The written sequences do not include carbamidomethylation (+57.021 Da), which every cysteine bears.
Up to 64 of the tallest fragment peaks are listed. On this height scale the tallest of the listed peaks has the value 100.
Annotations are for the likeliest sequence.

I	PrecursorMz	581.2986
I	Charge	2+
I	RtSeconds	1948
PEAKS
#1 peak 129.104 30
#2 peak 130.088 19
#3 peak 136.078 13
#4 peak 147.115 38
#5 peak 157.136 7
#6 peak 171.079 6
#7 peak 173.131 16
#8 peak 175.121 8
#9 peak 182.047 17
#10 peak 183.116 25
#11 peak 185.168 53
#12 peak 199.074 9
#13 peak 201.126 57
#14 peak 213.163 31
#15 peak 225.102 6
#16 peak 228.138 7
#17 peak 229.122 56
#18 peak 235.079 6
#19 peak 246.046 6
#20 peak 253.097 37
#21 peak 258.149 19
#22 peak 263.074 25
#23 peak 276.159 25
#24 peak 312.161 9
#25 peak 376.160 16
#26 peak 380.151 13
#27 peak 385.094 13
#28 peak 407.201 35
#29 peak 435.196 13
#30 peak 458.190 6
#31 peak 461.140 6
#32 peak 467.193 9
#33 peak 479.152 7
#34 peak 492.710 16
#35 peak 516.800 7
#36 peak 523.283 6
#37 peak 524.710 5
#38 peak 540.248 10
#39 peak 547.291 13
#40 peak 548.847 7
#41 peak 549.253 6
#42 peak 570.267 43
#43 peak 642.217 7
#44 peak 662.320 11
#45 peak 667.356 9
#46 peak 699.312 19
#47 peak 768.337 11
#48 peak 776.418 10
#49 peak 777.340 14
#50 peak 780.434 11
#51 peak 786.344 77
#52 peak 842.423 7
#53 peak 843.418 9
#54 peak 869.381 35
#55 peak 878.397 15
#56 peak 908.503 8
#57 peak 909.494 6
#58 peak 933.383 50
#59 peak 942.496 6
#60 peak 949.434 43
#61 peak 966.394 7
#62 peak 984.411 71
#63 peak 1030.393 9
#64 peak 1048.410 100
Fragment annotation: 175.12 y1 | 185.17 a2 | 213.16 b2 | 547.29 y5 | 662.32 y6 | 878.40 y8 | 949.43 y9
Sequences that fit:
- IVATN[+0.9840]DGSLDR (0.90)
Precursor error: +13.2 ppm
Matched intensity: 13%
Bond coverage: 5 of 10
Protein match: Leucine--tRNA ligase (leuS, A0A2X0SDT2)
Organism: Brochothrix thermosphacta

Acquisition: Experimental condition: material: bacterial cells; medium: meat simulation medium; time: exponential growth phase. The proteins had been digested by trypsin. How were the spectra acquired? On Q Exactive HF-X, using HCD.